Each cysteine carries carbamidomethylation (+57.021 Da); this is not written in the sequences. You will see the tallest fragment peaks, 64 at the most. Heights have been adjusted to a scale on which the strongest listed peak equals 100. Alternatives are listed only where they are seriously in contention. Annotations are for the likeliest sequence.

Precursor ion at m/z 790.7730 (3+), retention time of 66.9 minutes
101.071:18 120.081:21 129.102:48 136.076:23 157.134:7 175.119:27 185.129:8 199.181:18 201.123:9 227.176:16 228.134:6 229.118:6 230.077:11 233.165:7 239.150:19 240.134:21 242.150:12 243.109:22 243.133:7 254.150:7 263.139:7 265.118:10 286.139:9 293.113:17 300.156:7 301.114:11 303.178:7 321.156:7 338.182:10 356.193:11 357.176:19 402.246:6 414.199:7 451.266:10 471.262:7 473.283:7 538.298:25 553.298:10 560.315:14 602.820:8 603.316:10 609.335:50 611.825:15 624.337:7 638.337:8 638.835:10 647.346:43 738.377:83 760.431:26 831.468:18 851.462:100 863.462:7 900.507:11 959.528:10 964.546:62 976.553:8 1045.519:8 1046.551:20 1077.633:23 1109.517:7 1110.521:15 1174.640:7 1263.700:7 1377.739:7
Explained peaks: 175.119 y1; 338.182 y2; 451.266 y3; 538.298 y4; 609.335 y5; 738.377 y6; 851.462 y7; 964.546 y8; 1077.633 y9; 1263.700 y11; 1377.739 y12; 611.825 b12 2+; 647.346 b13 2+; 760.431 b15 2+; 321.156 y2-NH3; 239.150 b2-H2O; 240.134 b2-NH3; 120.081 b2-H2O 2+; 254.150 b5-NH3 2+; 863.462 b9-NH3; 976.553 b10-NH3; 602.820 b12-H2O 2+; 603.316 b12-NH3 2+; 638.337 b13-H2O 2+; 638.835 b13-NH3 2+; 101.071 a1; 157.134 int AI-CO; 185.129 int AI; 199.181 int LL-CO; 201.123 int SI; 227.176 int LL; 228.134 int IN; 229.118 int LD; 230.077 int ND; 243.133 int LE; 286.139 int GLD; 300.156 int LDA; 301.114 int NDA; 357.176 int GLDA; 414.199 int DAIN; 553.298 int PGIGLD; 136.076 immonium Y
Best candidate: QKPGIGLDAINDALLLEASIYR
Estimated confidence: secure
PTMs: none | Precursor error: +0.7 ppm | Share of listed intensity explained: 74% | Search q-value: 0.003 | Source protein: Farnesyl pyrophosphate synthase (Fdps, Q920E5) | Position in protein: 120-141 | Species: Mus musculus | Measured neutral mass: 2369.297 Da | Specificity: one end was not made by the enzyme | Residues whose order the peaks leave open: Q1-I10

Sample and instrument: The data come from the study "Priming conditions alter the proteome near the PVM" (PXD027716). Material from Mus musculus was analysed. The sample: strain: T. gondii ME49 expressing GFP and luciferase; material: bone marrow-derived dendritic cells; treatment: Toxoplasma gondii infection; time: 2 h post-infection. The peptides result from digestion with trypsin. Spectra were recorded on Q Exactive HF using HCD fragmentation.